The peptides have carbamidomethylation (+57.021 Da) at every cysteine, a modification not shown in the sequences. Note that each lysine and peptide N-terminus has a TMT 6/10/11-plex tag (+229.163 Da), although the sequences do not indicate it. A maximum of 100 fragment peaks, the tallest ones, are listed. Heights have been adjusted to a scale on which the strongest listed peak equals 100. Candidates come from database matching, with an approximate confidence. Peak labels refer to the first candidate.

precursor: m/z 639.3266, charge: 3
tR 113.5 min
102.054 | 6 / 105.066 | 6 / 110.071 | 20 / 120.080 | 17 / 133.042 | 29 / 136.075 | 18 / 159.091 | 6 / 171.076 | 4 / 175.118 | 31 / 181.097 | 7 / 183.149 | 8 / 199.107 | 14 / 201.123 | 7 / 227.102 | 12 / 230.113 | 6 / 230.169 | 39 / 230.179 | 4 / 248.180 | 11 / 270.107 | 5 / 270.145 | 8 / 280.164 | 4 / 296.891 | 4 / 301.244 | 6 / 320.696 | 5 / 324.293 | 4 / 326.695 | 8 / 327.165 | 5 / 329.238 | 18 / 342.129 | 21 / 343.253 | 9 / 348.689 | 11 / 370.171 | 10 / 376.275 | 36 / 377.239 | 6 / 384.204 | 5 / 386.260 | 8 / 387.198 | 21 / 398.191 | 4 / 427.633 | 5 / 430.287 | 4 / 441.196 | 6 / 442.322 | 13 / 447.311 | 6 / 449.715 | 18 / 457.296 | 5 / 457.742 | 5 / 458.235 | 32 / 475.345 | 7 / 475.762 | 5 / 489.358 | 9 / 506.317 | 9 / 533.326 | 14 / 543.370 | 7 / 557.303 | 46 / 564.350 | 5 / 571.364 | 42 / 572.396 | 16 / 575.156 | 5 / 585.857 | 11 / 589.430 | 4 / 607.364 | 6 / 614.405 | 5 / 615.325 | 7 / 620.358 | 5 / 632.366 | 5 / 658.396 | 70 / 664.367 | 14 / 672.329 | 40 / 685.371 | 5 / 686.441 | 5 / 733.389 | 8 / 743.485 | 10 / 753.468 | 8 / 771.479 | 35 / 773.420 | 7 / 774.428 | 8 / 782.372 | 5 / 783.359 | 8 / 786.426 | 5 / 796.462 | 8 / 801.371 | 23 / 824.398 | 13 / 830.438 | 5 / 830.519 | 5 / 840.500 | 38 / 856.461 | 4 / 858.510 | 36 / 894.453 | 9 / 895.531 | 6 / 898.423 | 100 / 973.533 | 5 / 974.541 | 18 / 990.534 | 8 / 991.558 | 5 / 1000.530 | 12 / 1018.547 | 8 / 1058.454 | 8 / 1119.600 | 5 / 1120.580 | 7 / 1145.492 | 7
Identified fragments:
* 175.118 = y1+
* 387.198 = y3+
* 458.235 = y4+
* 557.303 = y5+
* 672.329 = y6+
* 801.371 = y7+
* 898.423 = y8+
* 449.715 = y8++
* 1058.454 = y9+
* 1145.492 = y10+
* 329.238 = b1+
* 442.322 = b2+
* 571.364 = b3+
* 658.396 = b4+
* 771.479 = b5+
* 858.510 = b6+
* 1018.547 = b7+
* 370.171 = y3-NH3+
* 783.359 = y7-H2O+
* 753.468 = b5-H2O+
* 840.500 = b6-H2O+
* 1000.530 = b7-H2O+
* 301.244 = a1+
* 543.370 = a3+
* 743.485 = a5+
* 830.519 = a6+
* 199.107 = int(PE-CO)
* 201.123 = int(SL)
* 227.102 = int(PE)
* 342.129 = int(PED)
* 441.196 = int(PEDV)
* 102.054 = immonium E
* 133.042 = immonium C(cam)
* 230.169 = tag ion
Candidate sequences: {"VLESLSCPEDVAPDR": "high"}
Calculated monoisotopic mass: 1914.9560 Da; Share of listed intensity explained: 60%; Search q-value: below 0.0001; Species: Felis catus; Neutral mass: 1914.958 Da; Stretches of unproven order: P13-D14

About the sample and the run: In terms of species, the sample is from Felis catus. Recorded for this sample: material: kidney cortex. Proteolytic enzyme: trypsin. The instrument used was Orbitrap Fusion Lumos.